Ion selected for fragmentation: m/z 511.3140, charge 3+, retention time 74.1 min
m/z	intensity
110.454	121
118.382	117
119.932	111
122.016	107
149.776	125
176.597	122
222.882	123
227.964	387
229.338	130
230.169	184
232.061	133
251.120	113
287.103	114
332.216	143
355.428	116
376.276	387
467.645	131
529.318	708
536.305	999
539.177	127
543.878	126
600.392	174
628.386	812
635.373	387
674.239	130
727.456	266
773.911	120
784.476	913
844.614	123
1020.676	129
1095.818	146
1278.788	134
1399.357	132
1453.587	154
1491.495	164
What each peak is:
- 376.276: y1
- 536.305: y2
- 635.373: y3
- 529.318: b3
- 628.386: b4
- 727.456: b5
- 784.476: b6
- 600.392: a4
- 230.169: cleaved tag
Peptide: (tmt)-IGEVVGIVC(cam)K(tmt)
Match confidence: 0.99
Not ruled out: none in contention
Modifications: a TMT 6/10/11-plex tag on the N-terminus, carbamidomethylation on C9 and a TMT 6/10/11-plex tag on K10
Bond coverage: 7 of 9
From protein: Unconventional myosin ID (Myo31DF, Q23978)
Location: 943-952
Precursor neutral mass: 1530.920 Da
Residues the ladder does not order: I1-E3

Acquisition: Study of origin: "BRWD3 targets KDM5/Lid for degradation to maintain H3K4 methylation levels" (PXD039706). The sample derives from Drosophila melanogaster. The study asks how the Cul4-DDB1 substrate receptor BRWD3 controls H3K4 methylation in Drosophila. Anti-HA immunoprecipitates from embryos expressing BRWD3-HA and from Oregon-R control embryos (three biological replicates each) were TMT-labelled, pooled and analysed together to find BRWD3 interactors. Sample details: material: embryos; time: 18-24 h after egg laying; extract: anti-HA immunoprecipitation; mixed conditions: BRWD3-HA IP and Oregon-R control IP, 3 replicates each. The digest was prepared with trypsin. Instrument: Orbitrap Fusion, HCD.